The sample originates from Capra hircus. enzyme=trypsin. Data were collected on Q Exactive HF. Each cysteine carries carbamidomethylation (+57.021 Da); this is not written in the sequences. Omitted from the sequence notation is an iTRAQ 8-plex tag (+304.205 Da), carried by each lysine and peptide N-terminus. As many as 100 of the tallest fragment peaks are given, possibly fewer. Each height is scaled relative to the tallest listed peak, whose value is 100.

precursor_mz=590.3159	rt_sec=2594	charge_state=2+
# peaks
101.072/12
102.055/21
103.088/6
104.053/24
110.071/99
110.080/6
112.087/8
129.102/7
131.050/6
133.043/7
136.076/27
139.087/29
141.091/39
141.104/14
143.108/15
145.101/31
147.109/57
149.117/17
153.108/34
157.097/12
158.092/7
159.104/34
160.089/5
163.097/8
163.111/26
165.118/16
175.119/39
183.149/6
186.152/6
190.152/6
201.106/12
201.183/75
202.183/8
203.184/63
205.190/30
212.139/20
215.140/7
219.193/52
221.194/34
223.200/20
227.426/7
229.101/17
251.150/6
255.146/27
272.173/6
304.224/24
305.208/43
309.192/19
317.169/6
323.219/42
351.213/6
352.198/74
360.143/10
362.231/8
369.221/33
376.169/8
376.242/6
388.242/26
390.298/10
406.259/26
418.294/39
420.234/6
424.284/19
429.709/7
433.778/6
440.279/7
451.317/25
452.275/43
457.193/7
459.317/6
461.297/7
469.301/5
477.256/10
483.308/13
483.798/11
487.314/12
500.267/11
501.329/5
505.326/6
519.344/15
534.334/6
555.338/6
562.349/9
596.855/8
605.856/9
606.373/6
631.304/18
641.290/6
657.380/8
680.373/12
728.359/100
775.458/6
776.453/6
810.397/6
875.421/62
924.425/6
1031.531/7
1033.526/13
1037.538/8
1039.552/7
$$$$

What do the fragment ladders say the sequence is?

Precursor m/z 590.3159 at 2+ works out to 1178.617 Da neutral mass.

The y series is read from the C-terminus and starts from water plus a proton (19.018):
y1 175.119: +156.101 = R
y2 272.173: +97.054 = P
y3 369.221: +97.048 = P
y4 500.267: +131.046 = M
y5 631.304: +131.037 = M
y6 728.359: +97.055 = P
Gap from the last y ion to MH+: 451.27 = F with the terminal +304.21

b fragments, read from the N-terminus, starting with one proton (1.007):
b1 452.275: +451.268 = F with the terminal +304.21
b3 680.373: +228.098 = a gap consistent with D + L/I, or E + V, or M + P, or N + N

FPMMPPR, calculated mass 1178.625 Da, is the peptide that was matched.

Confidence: 99%
Explained peaks: 728.359 -> y6 | 352.198 -> y3-NH3 | 452.275 -> b1 | 175.119 -> y1 | 369.221 -> y3 | 255.146 -> y2-NH3 | 104.053 -> M immonium | 424.284 -> a1 | 631.304 -> y5 | 680.373 -> b3 | 500.267 -> y4 | 360.143 -> PMM internal | 112.087 -> R-NH3 immonium | 457.193 -> PMMP internal | 158.092 -> y1-NH3 | 272.173 -> y2 | 351.213 -> y3-H2O